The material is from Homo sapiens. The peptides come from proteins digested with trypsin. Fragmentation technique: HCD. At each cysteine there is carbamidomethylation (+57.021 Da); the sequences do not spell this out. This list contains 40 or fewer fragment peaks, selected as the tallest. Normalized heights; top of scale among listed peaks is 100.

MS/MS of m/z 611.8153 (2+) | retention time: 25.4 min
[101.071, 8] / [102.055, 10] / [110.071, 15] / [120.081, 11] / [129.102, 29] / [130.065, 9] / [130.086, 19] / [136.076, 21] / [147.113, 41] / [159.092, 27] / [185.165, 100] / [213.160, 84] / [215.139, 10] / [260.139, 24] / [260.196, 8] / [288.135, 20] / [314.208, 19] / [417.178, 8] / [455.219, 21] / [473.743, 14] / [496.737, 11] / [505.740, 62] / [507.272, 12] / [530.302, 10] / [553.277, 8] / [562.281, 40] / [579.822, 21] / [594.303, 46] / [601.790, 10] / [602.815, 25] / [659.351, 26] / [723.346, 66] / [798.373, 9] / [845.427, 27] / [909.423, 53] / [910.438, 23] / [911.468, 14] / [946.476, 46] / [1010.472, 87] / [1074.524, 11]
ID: VLTWESGM[Oxidation]RK, probability 0.99
PTMs: oxidation on M8
Molecular formula: C53H87N15O16S
Intensity explained: 87%
Taxon: Homo sapiens
Measured neutral mass: 1221.616 Da
Residues the ladder does not order: G7-R9
Annotated peaks: 185.165 = a2, 1010.472 = y8, 213.160 = b2, 723.346 = y6, 505.740 = y8^2, 909.423 = y7, 594.303 = y5, 946.476 = y8-64, 147.113 = y1, 562.281 = y9^2, 129.102 = y1-18, 159.092 = imm W, 845.427 = y7-64, 659.351 = y6-64, 602.815 = precursor-18^2, 260.139 = internal TW-28, 455.219 = y7^2, 579.822 = precursor-64^2, 288.135 = internal TW, 130.086 = y1-17, 314.208 = b3, 473.743 = y8-64^2, 507.272 = y4, 496.737 = y8-18^2, 530.302 = y5-64, 102.055 = imm E, 215.139 = internal LT, 417.178 = internal TWE, 553.277 = y9-18^2